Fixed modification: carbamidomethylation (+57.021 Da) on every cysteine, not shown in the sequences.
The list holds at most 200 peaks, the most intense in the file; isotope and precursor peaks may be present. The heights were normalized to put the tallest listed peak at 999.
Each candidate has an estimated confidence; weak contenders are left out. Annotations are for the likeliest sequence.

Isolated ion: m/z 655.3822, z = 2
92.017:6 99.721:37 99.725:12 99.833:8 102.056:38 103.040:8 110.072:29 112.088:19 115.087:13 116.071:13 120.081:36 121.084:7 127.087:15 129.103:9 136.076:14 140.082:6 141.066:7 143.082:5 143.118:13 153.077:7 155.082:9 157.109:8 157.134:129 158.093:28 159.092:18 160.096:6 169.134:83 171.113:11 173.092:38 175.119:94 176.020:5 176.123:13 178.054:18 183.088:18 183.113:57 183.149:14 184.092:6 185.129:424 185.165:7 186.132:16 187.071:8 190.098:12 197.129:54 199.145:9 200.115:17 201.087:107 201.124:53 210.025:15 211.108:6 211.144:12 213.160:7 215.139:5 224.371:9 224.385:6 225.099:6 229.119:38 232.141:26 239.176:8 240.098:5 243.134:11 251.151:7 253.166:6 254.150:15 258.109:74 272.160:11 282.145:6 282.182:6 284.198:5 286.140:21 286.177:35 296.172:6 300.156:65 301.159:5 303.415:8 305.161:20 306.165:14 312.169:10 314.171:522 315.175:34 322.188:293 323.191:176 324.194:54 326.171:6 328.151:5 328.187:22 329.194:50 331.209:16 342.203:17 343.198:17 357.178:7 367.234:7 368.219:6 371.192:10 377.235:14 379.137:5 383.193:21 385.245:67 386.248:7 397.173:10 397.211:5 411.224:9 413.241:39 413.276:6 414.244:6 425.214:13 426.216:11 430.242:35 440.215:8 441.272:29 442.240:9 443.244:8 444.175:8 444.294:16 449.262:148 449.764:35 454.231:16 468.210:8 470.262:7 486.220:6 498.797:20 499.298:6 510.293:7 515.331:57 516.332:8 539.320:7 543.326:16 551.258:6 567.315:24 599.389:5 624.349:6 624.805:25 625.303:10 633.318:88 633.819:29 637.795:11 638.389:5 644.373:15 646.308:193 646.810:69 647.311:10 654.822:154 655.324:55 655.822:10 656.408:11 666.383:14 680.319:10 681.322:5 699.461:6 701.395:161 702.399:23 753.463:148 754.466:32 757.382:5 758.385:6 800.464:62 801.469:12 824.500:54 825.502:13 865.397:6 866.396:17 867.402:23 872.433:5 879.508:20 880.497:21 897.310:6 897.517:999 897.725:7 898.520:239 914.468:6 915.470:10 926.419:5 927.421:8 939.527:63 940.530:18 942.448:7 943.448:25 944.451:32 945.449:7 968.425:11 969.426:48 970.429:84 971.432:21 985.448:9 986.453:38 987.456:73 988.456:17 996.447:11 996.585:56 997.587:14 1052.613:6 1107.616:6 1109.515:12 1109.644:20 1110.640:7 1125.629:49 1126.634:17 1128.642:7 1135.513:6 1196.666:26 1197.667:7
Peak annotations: 175.119 y(1), 232.141 y(2), 331.209 y(3), 444.294 y(4), 515.331 y(5), 644.373 y(6), 701.395 y(7), 800.464 y(8), 897.517 y(9), 449.262 y(9)²⁺, 996.585 y(10), 498.797 y(10)²⁺, 1125.629 y(11), 1196.666 y(12), 185.129 b(2), 314.171 b(3), 413.241 b(4), 510.293 b(5), 666.383 b(7), 157.109 y(1)-H2O, 158.093 y(1)-NH3, 879.508 y(9)-H2O, 880.497 y(9)-NH3, 1107.616 y(11)-H2O, 157.134 a(2), 286.177 a(3), 385.245 a(4), 638.389 a(7), 169.134 int(VP-CO), 173.092 int(AE-CO), 185.165 int(LV-CO), 187.071 int(GE), 197.129 int(VP), 201.087 int(AE), 201.124 int(EV-CO), 211.108 int(EV-H2O), 213.160 int(LV), 229.119 int(EV), 240.098 int(GEA-H2O), 254.150 int(PVG), 258.109 int(GEA), 282.145 int(AEV-H2O), 284.198 int(ALV), 286.140 int(VGE), 300.156 int(AEV), 326.171 int(EVP), 357.178 int(VGEA), 371.192 int(GEAL), 383.193 int(PVGE), 397.211 int(AEVP), 454.231 int(PVGEA), 567.315 int(PVGEAL), 102.056 immonium E, 112.088 immonium R-NH3, 176.123 y(1) M+1, 186.132 b(2) M+1, 301.159 int(AEV) M+1, 315.175 b(3) M+1, 386.248 a(4) M+1, 414.244 b(4) M+1, 449.764 y(9)²⁺ M+1, 499.298 y(10)²⁺ M+1, 516.332 y(5) M+1, 702.399 y(7) M+1, 801.469 y(8) M+1, 898.520 y(9) M+1, 997.587 y(10) M+1, 1126.634 y(11) M+1, 1197.667 y(12) M+1
Proposed peptide: IAEVPVGEALVGR 99%
PTMs: none; Chemical formula: C58H100N16O18; Explained intensity: 58%; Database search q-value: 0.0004; Source protein: ATP synthase subunit alpha (atpA, A0A0S4KSK2); Species: Candidatus Nitrospira; Observed mass: 1308.750 Da

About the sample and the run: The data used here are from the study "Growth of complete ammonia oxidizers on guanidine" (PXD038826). The sample was sourced from Candidatus Nitrospira inopinata. For digestion, trypsin was used. How were the spectra acquired? On Q Exactive HF, using HCD.